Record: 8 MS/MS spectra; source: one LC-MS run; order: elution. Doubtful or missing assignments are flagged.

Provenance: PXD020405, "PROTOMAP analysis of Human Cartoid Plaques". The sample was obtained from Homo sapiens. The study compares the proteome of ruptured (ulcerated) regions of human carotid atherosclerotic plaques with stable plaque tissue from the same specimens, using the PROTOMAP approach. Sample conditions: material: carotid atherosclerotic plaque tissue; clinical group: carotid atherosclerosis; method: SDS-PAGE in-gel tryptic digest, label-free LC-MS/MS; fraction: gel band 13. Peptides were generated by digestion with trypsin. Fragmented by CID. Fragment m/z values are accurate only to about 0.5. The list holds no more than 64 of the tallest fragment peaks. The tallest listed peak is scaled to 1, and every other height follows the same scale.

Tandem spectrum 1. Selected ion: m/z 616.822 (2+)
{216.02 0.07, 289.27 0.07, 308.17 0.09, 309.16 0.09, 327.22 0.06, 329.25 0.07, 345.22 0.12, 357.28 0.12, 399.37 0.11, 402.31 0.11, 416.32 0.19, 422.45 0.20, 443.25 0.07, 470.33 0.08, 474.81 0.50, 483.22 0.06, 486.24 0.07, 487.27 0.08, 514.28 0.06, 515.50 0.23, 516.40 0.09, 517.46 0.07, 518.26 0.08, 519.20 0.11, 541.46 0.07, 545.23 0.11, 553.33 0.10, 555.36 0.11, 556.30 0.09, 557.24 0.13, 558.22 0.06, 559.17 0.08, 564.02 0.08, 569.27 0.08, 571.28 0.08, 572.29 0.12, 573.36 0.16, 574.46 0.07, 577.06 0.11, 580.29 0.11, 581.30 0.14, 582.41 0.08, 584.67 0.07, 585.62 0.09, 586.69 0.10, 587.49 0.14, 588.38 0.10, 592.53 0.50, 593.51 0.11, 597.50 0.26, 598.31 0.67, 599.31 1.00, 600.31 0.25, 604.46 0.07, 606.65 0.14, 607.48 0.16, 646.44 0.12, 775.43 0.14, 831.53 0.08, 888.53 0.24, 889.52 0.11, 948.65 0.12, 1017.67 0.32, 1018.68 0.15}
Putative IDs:
#1 SKQ(deam)LEEDIAAK - 99%
Calculated mass: 1231.6296 Da
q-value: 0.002
Protein: Isoform 6 of Tropomyosin alpha-1 chain (TPM1, P09493-6)
Neutral mass: 1231.629 Da
Order not shown by the fragments: E6-D7, A9-K11
Assignments: 1017.67 = y9+ | 888.53 = y8+ | 573.36 = y10++ | 1018.68 = y9+ 13C | 587.49 = b5+ | 775.43 = y7+ | 646.44 = y6+ | 345.22 = b3+ | 402.31 = y4+ | 889.52 = y8+ 13C | 831.53 = b7+ | 569.27 = b5-H2O+ | 289.27 = y3+ | 327.22 = b3-H2O+

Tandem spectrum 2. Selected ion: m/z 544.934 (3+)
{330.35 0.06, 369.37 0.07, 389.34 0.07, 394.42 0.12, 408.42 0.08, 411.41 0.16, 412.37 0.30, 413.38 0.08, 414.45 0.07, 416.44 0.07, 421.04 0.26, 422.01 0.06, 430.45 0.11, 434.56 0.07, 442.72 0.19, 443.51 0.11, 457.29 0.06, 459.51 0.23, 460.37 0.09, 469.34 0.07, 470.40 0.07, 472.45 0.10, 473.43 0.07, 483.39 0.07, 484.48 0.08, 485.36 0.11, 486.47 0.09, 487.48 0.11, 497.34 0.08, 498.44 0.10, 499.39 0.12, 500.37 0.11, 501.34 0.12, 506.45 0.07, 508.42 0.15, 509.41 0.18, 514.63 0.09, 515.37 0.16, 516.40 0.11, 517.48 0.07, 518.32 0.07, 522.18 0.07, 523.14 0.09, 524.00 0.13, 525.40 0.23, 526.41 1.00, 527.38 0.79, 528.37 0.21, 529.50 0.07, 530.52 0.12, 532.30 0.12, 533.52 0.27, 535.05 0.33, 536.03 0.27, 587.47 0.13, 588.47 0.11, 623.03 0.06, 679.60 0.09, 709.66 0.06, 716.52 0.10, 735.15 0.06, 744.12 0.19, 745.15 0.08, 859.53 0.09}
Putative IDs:
#1 C(cam)KQLEEEQQALQ(deam)K - 85%
#2 C(cam)KQLEEEQQ(deam)ALQK - 5%
Calculated mass: 1631.7825 Da
Protein: Tropomyosin beta chain (TPM2, P07951)
Neutral mass: 1631.780 Da
Order not shown by the fragments: C1-E5
Assignments for the first candidate: 459.51 = b7++ | 744.12 = b12++ | 587.47 = b9++ | 716.52 = y6+ | 523.14 = b8++ | 679.60 = b11++ | 330.35 = b5++ | 623.03 = b10++

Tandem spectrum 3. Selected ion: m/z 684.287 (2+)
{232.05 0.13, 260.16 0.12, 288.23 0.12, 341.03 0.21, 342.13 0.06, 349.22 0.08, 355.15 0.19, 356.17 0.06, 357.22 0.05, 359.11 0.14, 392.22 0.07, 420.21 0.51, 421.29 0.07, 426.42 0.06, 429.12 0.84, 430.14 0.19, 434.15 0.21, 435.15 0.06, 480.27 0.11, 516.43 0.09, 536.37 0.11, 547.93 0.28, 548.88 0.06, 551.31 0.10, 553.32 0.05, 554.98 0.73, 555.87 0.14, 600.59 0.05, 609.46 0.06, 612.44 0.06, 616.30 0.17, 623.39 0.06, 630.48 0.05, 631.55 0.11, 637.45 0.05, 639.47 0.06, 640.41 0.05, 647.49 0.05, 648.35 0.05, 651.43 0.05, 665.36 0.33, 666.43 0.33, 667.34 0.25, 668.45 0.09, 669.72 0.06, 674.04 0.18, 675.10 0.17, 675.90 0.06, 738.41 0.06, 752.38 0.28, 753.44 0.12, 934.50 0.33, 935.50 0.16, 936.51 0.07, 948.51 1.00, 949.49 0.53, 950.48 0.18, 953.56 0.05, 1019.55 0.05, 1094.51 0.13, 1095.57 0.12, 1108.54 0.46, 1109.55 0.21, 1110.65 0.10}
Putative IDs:
#1 C(cam)VC(cam)PVSNAMC(pam)R - 75%
#2 other - 25%
Neutral mass: 1366.559 Da
Assignments: 948.51 = y8+ | 554.98 = y9++ | 949.49 = y8+ 13C | 420.21 = b3+ | 1108.54 = y9+ | 665.36 = y5+ | 752.38 = y6+ | 1109.55 = y9+ 13C | 616.30 = b5+ | 260.16 = b2+ | 753.44 = y6+ 13C | 480.27 = y3+ | 551.31 = y4+ | 349.22 = y2+ | 392.22 = a3+ | 421.29 = b3+ 13C | 426.42 = y7++ | 1019.55 = b9+

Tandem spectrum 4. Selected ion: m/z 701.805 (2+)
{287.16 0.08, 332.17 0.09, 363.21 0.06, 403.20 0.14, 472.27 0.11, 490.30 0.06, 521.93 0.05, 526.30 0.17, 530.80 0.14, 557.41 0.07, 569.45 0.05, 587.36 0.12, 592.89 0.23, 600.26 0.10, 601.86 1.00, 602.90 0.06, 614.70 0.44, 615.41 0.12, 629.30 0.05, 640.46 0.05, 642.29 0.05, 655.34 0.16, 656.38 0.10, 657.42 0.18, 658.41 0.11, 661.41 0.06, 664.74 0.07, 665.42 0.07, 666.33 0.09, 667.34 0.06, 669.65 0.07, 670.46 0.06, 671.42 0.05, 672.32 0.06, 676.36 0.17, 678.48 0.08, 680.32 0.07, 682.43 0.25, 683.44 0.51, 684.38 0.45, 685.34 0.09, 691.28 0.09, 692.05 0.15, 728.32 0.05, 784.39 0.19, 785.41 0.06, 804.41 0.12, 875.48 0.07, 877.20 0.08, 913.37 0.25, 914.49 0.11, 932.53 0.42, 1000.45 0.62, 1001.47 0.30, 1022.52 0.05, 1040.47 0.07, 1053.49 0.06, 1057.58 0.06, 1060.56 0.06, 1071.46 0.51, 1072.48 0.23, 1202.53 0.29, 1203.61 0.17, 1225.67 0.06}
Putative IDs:
#1 SLMASEEEYS(fo)TK - 55%
#2 SLMASEEEYST(fo)K - 35%
Neutral mass: 1401.595 Da
Assignments for the first candidate: 601.86 = y10++ | 1000.45 = y8+ | 1071.46 = y9+ | 1001.47 = y8+ 13C | 1202.53 = y10+ | 913.37 = y7+ | 1072.48 = y9+ 13C | 592.89 = y10-H2O++ | 784.39 = y6+ | 526.30 = y4+ | 1203.61 = y10+ 13C | 655.34 = y5+ | 403.20 = b4+ | 914.49 = y7+ 13C | 472.27 = b5-H2O+ | 332.17 = b3+ | 1040.47 = b9+ | 785.41 = y6+ 13C | 363.21 = y3+ | 490.30 = b5+ | 1053.49 = y9-H2O+ | 1022.52 = b9-H2O+

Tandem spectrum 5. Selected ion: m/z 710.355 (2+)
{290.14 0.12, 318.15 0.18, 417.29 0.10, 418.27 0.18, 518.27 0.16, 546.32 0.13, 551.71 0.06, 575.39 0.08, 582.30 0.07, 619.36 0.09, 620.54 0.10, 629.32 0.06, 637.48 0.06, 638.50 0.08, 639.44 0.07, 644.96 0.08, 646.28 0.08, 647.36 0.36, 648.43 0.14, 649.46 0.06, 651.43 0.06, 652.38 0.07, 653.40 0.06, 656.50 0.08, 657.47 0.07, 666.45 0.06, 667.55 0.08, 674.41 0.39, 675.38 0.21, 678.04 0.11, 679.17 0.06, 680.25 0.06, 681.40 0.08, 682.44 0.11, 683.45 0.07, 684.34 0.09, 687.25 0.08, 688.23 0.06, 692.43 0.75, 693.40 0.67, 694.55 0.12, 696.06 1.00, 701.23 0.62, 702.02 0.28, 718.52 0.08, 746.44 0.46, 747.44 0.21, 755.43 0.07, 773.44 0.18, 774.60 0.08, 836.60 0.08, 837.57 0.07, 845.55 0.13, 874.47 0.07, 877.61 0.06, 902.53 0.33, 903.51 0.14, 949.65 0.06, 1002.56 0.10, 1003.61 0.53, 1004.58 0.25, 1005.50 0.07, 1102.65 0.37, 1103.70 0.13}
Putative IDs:
#1 MWVTGVVTQGAS(fo)R - 85%
#2 other - 15%
Calculated mass: 1418.6976 Da
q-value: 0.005
Protein: Lactadherin (MFGE8, Q08431)
Neutral mass: 1418.695 Da
Order not shown by the fragments: G10-R13
Assignments: 701.23 = precursor-H2O++ | 1003.61 = y10+ | 746.44 = y7+ | 674.41 = b6+ | 1102.65 = y11+ | 647.36 = y6+ | 902.53 = y9+ | 1004.58 = y10+ 13C | 675.38 = b6+ 13C | 747.44 = y7+ 13C | 318.15 = b2+ | 418.27 = y4+ | 773.44 = b7+ | 518.27 = b4+ | 903.51 = y9+ 13C | 648.43 = y6+ 13C | 845.55 = y8+ | 1103.70 = y11+ 13C | 546.32 = y5+ | 290.14 = y2+ or a2+ | 1002.56 = b9+ | 417.29 = b3+ | 644.96 = y12++ | 774.60 = b7+ 13C | 575.39 = b5+ | 755.43 = b7-H2O+ | 874.47 = b8+ | 629.32 = y6-H2O+

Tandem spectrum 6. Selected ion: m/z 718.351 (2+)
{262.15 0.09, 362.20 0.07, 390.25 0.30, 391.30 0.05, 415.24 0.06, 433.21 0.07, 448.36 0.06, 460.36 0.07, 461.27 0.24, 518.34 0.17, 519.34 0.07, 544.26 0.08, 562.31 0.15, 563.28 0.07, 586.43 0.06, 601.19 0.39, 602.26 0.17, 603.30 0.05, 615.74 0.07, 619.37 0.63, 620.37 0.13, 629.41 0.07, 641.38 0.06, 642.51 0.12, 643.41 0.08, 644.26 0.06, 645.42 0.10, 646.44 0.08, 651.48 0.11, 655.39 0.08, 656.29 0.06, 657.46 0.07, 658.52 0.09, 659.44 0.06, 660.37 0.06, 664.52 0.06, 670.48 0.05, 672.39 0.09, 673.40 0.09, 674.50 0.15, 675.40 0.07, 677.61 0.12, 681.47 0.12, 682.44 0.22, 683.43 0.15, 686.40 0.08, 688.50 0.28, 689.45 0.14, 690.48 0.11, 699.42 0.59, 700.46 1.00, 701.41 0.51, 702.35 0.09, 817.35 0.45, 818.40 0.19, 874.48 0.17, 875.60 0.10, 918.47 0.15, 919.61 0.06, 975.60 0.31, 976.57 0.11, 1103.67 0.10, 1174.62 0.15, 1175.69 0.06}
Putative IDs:
#1 (fo)-M(ox)WVTGVVTQGASR - 90%
Calculated mass: 1434.6925 Da
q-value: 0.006
Protein: Lactadherin (MFGE8, Q08431)
Neutral mass: 1434.687 Da
Order not shown by the fragments: M1-W2, G5-V7, S12-R13
Assignments: 700.46 = b6-H2O+ or y7-H2O+ | 619.37 = y6+ | 817.35 = b7+ or y8+ | 601.19 = b5-H2O+ | 975.60 = y10+ | 390.25 = y4+ | 461.27 = b3+ | 602.26 = b5-H2O+ 13C | 874.48 = y9+ | 518.34 = y5+ | 562.31 = b4+ | 918.47 = b8+ | 1174.62 = b11+ | 620.37 = y6+ 13C | 976.57 = y10+ 13C | 1103.67 = b10+ | 875.60 = y9+ 13C | 262.15 = y2+ | 544.26 = b4-H2O+ | 433.21 = a3+ | 563.28 = b4+ 13C | 362.20 = b2+ | 519.34 = y5+ 13C | 1175.69 = b11+ 13C | 919.61 = b8+ 13C | 391.30 = y4+ 13C

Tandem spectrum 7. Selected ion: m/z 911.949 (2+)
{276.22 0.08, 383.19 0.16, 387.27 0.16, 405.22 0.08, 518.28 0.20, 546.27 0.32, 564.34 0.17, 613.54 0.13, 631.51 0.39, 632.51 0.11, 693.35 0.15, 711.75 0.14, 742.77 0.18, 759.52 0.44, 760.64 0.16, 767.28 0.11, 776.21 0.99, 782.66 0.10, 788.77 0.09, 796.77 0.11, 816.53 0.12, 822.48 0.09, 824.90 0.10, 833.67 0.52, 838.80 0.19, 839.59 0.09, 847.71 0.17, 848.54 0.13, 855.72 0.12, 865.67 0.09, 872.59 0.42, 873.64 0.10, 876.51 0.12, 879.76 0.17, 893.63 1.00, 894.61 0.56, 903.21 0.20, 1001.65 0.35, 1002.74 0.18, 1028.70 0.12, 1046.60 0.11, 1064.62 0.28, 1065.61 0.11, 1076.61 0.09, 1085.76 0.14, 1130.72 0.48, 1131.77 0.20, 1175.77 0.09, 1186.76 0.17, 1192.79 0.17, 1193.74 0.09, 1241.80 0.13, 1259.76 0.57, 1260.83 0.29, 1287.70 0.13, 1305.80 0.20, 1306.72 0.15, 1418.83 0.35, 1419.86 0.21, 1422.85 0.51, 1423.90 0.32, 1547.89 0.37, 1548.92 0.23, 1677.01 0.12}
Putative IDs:
#1 (fo)-EDKYEEEIKLLEEK - 85%
#2 other - 15%
Calculated mass: 1821.8884 Da
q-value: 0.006
Protein: Tropomyosin beta chain (TPM2, P07951)
Neutral mass: 1821.883 Da
Order not shown by the fragments: none
Assignments: 776.21 = y12++ | 1259.76 = y10+ | 833.67 = y13++ | 1422.85 = y11+ | 1130.72 = y9+ | 759.52 = y6+ | 872.59 = y7+ | 631.51 = y5+ | 1547.89 = b12+ | 1001.65 = y8+ | 1418.83 = b11+ | 546.27 = b4-H2O+ | 1423.90 = y11+ 13C | 1260.83 = y10+ 13C | 1064.62 = b8+ | 1548.92 = b12+ 13C | 1419.86 = b11+ 13C | 1131.77 = y9+ 13C | 518.28 = y4+ | 1305.80 = b10+ | 903.21 = precursor-H2O++ | 1002.74 = y8+ 13C | 564.34 = b4+ | 760.64 = y6+ 13C | 383.19 = b3-H2O+ | 387.27 = y3-H2O+ | 693.35 = b5+ | 1306.72 = b10+ 13C | 1287.70 = b10-H2O+ | 613.54 = y5-H2O+ | 1241.80 = y10-H2O+ | 1677.01 = b13+ | 632.51 = y5+ 13C | 1046.60 = b8-H2O+ | 1065.61 = b8+ 13C | 873.64 = y7+ 13C | 822.48 = b6+ | 405.22 = y3+ | 276.22 = y2+

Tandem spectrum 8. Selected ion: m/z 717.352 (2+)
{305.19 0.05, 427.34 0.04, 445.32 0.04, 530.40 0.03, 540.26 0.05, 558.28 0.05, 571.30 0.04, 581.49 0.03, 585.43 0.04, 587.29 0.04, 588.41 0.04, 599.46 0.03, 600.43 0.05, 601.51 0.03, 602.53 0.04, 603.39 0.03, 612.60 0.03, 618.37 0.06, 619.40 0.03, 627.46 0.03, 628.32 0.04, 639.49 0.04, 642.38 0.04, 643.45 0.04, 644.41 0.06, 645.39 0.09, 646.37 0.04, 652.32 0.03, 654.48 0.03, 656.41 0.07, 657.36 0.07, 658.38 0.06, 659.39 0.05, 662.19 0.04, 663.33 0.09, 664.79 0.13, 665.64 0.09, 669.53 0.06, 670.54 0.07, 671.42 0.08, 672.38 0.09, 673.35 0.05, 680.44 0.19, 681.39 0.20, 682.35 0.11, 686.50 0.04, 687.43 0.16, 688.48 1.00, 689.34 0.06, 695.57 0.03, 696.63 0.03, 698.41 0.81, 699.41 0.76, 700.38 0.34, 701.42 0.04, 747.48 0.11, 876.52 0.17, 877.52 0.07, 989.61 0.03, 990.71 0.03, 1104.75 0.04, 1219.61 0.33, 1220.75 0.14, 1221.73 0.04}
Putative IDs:
#1 TIDDLEET(fo)LASAK - 75%
#2 TIDDLEETLAS(fo)AK - 10%
#3 other - 15%
Neutral mass: 1432.689 Da
Assignments for the first candidate: 1219.61 = y11+ | 876.52 = y8+ | 687.43 = b6+ | 1220.75 = y11+ 13C | 747.48 = y7+ | 877.52 = y8+ 13C | 618.37 = y6+ | 305.19 = y3+ | 540.26 = b5-H2O+ | 558.28 = b5+ | 600.43 = y6-H2O+ | 1104.75 = y10+ | 427.34 = b4-H2O+ | 445.32 = b4+ | 619.40 = y6+ 13C | 989.61 = y9+ | 530.40 = a5+